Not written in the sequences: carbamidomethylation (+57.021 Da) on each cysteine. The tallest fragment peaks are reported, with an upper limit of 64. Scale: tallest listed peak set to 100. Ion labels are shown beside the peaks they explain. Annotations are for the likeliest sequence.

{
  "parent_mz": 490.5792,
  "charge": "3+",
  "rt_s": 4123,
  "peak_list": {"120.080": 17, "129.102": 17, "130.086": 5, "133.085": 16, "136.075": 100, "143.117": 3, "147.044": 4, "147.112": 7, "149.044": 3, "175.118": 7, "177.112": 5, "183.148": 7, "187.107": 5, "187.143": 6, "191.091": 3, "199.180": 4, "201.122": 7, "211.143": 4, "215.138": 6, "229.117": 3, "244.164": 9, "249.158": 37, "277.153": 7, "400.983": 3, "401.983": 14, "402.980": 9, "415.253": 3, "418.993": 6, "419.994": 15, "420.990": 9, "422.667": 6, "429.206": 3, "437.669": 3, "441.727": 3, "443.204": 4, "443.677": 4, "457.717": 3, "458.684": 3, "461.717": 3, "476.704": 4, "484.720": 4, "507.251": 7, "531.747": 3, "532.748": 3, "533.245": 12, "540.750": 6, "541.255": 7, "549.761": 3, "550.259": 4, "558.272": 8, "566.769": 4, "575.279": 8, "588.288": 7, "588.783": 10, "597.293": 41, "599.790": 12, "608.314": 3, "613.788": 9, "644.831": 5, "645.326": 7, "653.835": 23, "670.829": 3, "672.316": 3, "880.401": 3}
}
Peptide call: none found
Neutral mass: 1468.716 Da

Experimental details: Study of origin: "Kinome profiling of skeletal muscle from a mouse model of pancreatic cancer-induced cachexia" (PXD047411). Sample species: Mus musculus. The sample: strain: C57BL/6J; material: quadriceps muscle; extract: multiplexed kinase inhibitor bead enrichment. The sample was digested using trypsin. Fragmentation: HCD; instrument: Q Exactive HF.